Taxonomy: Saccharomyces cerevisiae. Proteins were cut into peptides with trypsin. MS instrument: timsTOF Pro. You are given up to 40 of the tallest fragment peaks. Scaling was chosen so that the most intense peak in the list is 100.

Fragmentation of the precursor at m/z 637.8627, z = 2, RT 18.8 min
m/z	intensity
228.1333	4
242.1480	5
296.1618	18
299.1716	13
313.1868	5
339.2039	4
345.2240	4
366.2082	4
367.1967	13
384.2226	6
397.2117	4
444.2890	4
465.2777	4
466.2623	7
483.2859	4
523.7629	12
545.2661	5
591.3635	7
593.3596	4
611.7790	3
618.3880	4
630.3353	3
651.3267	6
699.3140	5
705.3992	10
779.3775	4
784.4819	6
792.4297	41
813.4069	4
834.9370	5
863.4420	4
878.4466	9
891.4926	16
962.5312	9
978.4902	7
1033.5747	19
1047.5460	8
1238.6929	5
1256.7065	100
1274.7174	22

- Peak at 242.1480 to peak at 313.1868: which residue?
  The gap is 71.0388, which matches alanine (A), residue mass 71.0371.

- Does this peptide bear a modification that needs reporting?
  No, none to report.

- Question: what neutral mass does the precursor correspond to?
  By the relation M = (m/z − 1.00728) × 2, M is 1273.711 Da.

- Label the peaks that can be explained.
  b2	242.1480
b3-NH3	296.1618
b3	313.1868
y3	345.2240
b4-H2O	366.2082
b4-NH3	367.1967
b4	384.2226
y4	444.2890
b5-H2O	465.2777
b5-NH3	466.2623
b5	483.2859
y5	591.3635
y6	705.3992
y7	792.4297
b8-H2O	813.4069
y8	891.4926
y9	962.5312
y10	1033.5747
prec	1274.7174

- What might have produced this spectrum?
  QLAAVSNFVIGR
Posterior probability: 99%

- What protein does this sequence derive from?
  Nucleoporin NUP145 (NUP145, P49687), residues 477 to 488.

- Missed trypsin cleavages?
  Count: 0.

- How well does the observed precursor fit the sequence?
  Calculated m/z 637.8644 implies an error of -2.7 ppm.